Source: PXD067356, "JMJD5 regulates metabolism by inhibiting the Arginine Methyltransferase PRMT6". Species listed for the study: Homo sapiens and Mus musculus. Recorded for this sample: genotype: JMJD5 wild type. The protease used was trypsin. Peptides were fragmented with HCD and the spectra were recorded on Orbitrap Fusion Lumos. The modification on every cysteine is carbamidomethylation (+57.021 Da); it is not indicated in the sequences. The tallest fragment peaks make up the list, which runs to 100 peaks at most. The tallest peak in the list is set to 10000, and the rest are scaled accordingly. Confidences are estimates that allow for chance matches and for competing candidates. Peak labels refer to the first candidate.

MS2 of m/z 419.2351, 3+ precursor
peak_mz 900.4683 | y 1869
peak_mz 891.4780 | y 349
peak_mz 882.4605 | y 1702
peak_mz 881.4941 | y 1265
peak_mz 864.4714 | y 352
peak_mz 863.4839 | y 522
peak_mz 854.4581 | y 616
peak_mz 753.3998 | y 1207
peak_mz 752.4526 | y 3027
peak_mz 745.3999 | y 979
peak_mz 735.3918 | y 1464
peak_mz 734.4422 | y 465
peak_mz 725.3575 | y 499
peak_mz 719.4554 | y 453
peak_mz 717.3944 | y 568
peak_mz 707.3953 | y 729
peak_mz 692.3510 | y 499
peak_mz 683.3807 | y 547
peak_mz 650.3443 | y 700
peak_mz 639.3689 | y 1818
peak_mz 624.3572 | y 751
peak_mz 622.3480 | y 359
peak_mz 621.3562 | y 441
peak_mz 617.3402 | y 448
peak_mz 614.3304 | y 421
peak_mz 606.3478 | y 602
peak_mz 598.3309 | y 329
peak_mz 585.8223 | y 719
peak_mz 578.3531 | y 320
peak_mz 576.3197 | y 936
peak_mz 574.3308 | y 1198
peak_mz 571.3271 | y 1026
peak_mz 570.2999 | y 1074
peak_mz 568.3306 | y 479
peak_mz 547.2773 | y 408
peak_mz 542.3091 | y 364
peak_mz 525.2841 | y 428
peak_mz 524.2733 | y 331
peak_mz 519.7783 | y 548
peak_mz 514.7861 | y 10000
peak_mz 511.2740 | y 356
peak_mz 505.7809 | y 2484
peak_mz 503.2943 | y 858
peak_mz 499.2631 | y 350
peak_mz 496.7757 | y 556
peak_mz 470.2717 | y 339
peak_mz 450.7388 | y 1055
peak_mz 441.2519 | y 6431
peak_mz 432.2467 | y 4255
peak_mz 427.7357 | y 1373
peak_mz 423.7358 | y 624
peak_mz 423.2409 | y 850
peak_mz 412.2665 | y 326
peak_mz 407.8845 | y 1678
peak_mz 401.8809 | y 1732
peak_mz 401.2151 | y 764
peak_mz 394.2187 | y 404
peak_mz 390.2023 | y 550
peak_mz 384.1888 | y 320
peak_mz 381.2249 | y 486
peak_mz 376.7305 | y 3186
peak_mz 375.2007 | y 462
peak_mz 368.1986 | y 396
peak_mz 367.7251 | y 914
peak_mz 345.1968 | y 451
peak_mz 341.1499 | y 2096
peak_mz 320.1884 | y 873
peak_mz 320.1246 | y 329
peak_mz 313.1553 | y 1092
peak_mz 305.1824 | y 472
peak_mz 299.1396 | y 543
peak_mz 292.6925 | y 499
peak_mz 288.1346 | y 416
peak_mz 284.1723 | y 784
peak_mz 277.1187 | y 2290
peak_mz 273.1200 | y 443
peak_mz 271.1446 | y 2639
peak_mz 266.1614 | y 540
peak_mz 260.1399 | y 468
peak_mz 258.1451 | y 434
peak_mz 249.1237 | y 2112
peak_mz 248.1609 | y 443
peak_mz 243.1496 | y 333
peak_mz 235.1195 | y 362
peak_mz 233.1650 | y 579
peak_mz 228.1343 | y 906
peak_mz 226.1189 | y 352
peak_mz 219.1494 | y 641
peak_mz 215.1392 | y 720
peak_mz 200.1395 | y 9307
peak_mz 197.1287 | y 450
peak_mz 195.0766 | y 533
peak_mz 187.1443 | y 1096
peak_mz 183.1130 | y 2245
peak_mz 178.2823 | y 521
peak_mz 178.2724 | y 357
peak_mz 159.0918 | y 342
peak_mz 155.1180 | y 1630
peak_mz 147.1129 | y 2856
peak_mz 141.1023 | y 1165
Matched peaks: 147.1129 y1 +K | 284.1723 y2 +H | 568.3306 y4 +RQ | 639.3689 y5 +A | 320.1884 y5^2 | 752.4526 y6 +L | 376.7305 y6^2 | 881.4941 y7 +E | 441.2519 y7^2 | 514.7861 y8^2 +F | 571.3271 y9^2 +L | 228.1343 b2 +NL | 375.2007 b3 +F | 266.1614 y2-H2O | 394.2187 y3-H2O | 622.3480 y5-NH3 | 863.4839 y7-H2O | 864.4714 y7-NH3 | 432.2467 y7-H2O^2 | 505.7809 y8-H2O^2 | 200.1395 a2 | 249.1237 int. FE-CO | 277.1187 int. FE | 390.2023 int. LFE | 470.2717 int. ELAR
Peptide call: NLFELARQHK 99%
Share of listed intensity explained: 50% | Backbone bonds with an ion: 8 of 9 | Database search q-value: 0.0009 | Residues whose order the peaks leave open: R7-Q8